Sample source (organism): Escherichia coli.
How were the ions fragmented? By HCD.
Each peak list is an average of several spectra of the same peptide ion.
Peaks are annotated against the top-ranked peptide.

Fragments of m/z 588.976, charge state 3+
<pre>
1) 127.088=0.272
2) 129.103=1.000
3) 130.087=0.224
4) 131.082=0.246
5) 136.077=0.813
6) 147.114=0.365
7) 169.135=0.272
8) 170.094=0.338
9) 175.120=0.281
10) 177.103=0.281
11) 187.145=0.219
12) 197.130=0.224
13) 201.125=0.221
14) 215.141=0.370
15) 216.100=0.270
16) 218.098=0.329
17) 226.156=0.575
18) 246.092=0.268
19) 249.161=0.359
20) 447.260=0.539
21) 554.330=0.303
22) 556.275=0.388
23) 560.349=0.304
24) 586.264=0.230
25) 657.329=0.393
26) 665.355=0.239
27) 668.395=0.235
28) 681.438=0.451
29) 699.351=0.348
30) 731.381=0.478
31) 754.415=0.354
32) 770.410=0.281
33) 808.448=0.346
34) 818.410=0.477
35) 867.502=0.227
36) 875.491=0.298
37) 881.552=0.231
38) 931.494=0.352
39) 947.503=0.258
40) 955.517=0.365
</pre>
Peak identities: 147.114 y1, 447.260 y5, 560.349 y6, 875.491 y9, 129.103 y1-H2O, 130.087 y1-NH3, 249.161 a2, 136.077 imm Y
Best match: YLAQTQNASDLIGGVSK - 0.90
Mods: none; Molecular formula: C76H125N21O27; Protein match: N-acetylmuramoyl-L-alanine amidase AmiC (amiC, P63883); Location: 294-310; Taxon: Escherichia coli; Order taken from the database: Y1-A8, S9-L11, G13-S16